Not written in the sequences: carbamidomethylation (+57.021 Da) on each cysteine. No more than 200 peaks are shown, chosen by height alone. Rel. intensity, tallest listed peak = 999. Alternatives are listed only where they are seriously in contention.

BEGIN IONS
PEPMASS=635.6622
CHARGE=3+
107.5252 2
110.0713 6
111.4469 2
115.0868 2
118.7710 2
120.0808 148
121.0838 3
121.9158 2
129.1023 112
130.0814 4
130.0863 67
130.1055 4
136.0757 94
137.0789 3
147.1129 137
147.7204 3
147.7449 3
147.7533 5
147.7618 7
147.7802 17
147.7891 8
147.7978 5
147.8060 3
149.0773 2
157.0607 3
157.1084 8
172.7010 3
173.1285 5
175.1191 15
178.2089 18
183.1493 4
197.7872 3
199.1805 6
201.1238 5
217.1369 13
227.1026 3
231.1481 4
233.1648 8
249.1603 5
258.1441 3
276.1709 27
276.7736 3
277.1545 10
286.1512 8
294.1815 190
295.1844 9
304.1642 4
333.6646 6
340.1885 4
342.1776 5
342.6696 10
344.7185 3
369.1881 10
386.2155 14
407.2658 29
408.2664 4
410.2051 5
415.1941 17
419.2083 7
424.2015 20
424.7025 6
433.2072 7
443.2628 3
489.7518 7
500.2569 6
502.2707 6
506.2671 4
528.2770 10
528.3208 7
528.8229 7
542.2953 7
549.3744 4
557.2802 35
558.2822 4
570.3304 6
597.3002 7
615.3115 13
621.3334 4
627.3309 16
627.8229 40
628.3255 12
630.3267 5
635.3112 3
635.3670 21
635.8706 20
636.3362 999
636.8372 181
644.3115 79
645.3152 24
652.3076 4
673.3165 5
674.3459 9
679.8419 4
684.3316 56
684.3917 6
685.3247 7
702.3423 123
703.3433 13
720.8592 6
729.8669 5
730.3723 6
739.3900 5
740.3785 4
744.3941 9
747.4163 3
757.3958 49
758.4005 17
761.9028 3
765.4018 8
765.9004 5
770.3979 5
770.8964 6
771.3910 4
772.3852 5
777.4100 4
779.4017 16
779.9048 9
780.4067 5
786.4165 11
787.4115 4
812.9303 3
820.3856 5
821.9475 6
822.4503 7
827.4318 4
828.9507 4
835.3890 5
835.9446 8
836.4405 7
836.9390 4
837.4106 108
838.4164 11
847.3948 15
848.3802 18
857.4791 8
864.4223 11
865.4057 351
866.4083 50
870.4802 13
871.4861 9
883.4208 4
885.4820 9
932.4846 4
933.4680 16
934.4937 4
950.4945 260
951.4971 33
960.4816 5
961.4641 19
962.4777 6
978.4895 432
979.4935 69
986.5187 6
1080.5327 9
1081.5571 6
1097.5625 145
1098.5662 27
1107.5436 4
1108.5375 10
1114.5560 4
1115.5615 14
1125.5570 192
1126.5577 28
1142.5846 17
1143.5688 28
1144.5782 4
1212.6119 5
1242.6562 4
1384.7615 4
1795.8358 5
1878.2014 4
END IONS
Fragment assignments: no assignments
Best candidate: unassigned

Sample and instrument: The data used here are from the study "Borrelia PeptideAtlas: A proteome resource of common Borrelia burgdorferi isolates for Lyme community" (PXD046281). This sample is of Borreliella burgdorferi origin. The sample: run type: fraction series; strain: B31-5A4; extract: total proteome, high pH reversed-phase fractionation; fraction: fraction 5.